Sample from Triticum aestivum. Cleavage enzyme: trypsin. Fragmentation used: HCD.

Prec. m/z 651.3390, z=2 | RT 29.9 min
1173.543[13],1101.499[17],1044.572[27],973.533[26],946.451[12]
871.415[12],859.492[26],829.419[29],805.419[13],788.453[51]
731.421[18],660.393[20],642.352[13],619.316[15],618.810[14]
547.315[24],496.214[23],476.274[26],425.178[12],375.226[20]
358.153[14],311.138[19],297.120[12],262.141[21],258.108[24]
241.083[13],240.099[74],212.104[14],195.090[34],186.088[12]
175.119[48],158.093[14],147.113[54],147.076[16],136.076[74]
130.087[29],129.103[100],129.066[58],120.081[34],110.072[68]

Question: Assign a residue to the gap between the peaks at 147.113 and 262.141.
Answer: A gap of 115.028 fits aspartate (D), residue mass 115.027.

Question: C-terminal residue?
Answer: Lysine [K].

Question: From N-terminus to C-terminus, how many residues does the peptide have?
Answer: It has 13 residues.

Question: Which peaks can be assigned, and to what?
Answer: 147.113 is y1, 262.141 is y2, 375.226 is y3, 476.274 is y4, 547.315 is y5, 660.393 is y6, 731.421 is y7, 788.453 is y8, 859.492 is y9, 973.533 is y10, 1044.572 is y11, 258.108 is b2, 129.103 is y1-H2O, 130.087 is y1-NH3, 240.099 is b2-H2O, 241.083 is b2-NH3, 311.138 is b3-H2O, 425.178 is b4-H2O, 496.214 is b5-H2O, 129.066 is int(AG), 158.093 is int(AN-CO), 186.088 is int(AN)

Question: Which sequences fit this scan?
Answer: EQANAGALATLDK 0.99

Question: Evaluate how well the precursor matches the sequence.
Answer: The m/z should be 651.3384 in theory, so the error is +0.9 ppm.